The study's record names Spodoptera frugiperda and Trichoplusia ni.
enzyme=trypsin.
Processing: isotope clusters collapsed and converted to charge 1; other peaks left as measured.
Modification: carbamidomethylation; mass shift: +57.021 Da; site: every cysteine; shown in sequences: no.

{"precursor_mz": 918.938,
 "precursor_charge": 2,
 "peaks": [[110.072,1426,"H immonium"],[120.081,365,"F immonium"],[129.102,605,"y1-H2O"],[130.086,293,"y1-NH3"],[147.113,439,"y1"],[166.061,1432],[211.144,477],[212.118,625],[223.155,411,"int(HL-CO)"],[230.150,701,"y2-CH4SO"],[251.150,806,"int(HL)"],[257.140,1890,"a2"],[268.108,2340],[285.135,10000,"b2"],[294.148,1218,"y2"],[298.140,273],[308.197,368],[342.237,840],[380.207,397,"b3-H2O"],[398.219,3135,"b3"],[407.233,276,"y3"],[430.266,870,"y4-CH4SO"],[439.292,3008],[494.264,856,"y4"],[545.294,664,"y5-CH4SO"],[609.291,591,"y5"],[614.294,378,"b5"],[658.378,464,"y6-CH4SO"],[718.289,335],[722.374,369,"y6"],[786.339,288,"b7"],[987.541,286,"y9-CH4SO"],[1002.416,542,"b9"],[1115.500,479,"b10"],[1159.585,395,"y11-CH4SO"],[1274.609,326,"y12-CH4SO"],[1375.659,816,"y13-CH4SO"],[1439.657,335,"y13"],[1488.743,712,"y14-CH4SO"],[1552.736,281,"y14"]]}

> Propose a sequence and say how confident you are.
FHLTDGDSEIIDSLM[Oxidation]K
Conf.: almost certain

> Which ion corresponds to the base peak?
m/z 285.135, ion b2, the first 2 residues (FH), charge 1+.